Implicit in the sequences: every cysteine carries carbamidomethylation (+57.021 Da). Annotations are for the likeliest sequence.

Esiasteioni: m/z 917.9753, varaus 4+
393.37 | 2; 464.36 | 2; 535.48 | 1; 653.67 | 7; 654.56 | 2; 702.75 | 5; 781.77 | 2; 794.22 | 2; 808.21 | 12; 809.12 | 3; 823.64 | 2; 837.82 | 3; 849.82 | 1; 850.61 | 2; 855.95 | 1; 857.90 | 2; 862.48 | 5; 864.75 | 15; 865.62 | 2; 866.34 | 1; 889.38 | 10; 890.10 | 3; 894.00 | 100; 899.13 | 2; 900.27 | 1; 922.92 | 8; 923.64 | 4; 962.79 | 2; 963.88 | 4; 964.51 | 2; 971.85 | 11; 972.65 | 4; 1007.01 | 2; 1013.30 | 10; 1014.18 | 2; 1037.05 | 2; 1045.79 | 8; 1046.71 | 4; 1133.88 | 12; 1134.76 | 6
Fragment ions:
- 971.85: y(17)++
- 1013.30: y(27)+++
- 464.36: b(5)+
- 808.21: b(16)++
- 864.75: b(17)++
- 1133.88: b(22)++ or y(21)-H3PO4++
Likeliest peptide: [-17.0265]-QLPAAAPDKTEVTGDHIPTPQDLPQRKPSLVAS[+79.9663]K
Estimated confidence: 0.40
Could also be: [-17.0265]-QLPAAAPDKTEVTGDHIPTPQDLPQRKPS[+79.9663]LVASK (prob. 0.40); [-17.0265]-QLPAAAPDKTEVTGDHIPT[+79.9663]PQDLPQRKPSLVASK (prob. 0.10)

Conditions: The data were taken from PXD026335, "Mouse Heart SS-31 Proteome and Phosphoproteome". The sample was obtained from Mus musculus. The study asks how aging changes the heart proteome and phosphoproteome in mice, and whether the mitochondria-targeted peptide elamipretide (SS-31) reverses these changes. Hearts from young mice, old mice, and old mice treated with elamipretide for 8 weeks were analysed by label-free shotgun proteomics. Conditions of this sample: material: heart; extract: phosphopeptide enrichment (Fe-IMAC); method: LTQ Orbitrap Velos, CID ion trap MS/MS. The protease used was trypsin. Fragment ions were generated by CID. Fragment masses are of low resolution, good to about 0.5 m/z.